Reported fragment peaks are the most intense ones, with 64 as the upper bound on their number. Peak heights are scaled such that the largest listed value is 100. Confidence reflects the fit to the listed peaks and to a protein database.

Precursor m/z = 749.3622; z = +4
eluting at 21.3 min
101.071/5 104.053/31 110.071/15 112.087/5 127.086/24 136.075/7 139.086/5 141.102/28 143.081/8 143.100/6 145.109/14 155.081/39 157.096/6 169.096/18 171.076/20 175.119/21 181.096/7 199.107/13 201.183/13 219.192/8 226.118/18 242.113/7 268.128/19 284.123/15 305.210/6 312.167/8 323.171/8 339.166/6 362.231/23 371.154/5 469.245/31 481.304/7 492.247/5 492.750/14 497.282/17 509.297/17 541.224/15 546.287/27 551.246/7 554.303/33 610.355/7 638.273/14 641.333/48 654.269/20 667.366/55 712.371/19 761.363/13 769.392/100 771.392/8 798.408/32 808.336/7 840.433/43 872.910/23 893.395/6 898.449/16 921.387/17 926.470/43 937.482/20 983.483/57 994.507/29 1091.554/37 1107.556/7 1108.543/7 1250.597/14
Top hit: (itraq8)-GFTGMQGPP(ox)GPP(ox)GP(ox)SGEPGPAGASGPAGPR
Confidence: outside chance, 25%
Other contenders: (itraq8)-GFTGMQGPP(ox)GP(ox)P(ox)GPSGEPGPAGASGPAGPR [outside chance, 25%]; (itraq8)-GFTGMQGPP(ox)GPP(ox)GPSGEP(ox)GPAGASGPAGPR [outside chance, 10%]
The doubt is over which residue is modified.
Observed mass: 2993.420 Da
Interpreted peaks (top candidate):
imm. Q 101.071
imm. M 104.053
imm. R-NH3 112.087
int. GP-CO 127.086
int. PA-CO 141.102
int. P(ox)G-CO 143.081
int. GP 155.081
int. PA 169.096
int. P(ox)G 171.076
y1 175.119
int. GPA 226.118
int. SGP 242.113
int. GPP(ox) 268.128
int. P(ox)GP(ox) 284.123
tag ion 305.210
y3-NH3 312.167
int. PGPA 323.171
b1 362.231
int. P(ox)GP(ox)S 371.154
y11++ 469.245
a2 481.304
y5 497.282
b2 509.297
int. P(ox)SGEPG 541.224
y13++ 546.287
int. P(ox)GPP(ox)GP(ox) 551.246
y6 554.303
b3 610.355
y7 641.333
b4 667.366
y8 712.371
y9 769.392
b5 798.408
y10 840.433
y20++ 872.910
b6 926.470
y11 937.482
b7 983.483
y12 994.507
y13 1091.554
b10 1250.597

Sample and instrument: Origin (species): Ctenopharyngodon idella. Proteolytic enzyme: trypsin. Spectra were acquired on Q Exactive.